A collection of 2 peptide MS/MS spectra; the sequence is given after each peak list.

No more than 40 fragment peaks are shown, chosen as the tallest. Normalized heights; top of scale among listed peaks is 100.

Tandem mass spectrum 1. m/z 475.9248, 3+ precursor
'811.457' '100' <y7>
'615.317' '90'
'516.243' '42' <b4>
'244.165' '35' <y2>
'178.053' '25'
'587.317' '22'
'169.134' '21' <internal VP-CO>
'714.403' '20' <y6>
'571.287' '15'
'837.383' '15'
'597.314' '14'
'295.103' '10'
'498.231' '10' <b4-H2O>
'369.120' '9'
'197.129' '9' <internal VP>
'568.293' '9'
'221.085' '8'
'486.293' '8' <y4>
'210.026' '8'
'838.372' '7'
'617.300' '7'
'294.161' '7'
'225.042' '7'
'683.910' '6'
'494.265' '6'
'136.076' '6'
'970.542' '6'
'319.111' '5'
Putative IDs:
1. ERETVPVELEPK [probable, 90%]
Error: +1.0 ppm

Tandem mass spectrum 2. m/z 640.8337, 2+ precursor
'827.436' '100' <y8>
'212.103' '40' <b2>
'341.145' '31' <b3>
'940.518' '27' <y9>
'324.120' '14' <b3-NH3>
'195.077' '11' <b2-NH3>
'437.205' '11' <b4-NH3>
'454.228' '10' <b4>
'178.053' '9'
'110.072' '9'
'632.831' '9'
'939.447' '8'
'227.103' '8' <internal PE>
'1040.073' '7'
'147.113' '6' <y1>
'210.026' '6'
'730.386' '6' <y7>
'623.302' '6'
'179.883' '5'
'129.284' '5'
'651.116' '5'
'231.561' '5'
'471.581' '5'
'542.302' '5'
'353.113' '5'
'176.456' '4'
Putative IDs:
1. NPELPNAAQAQK [probable, 90%]
Error: +0.6 ppm

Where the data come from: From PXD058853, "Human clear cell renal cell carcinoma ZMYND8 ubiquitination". The origin of the sample is Homo sapiens. Proteins were proteolysed with trypsin. Note that the instrument was LTQ Orbitrap Elite. Note that fragments of known charge are reported as if singly charged.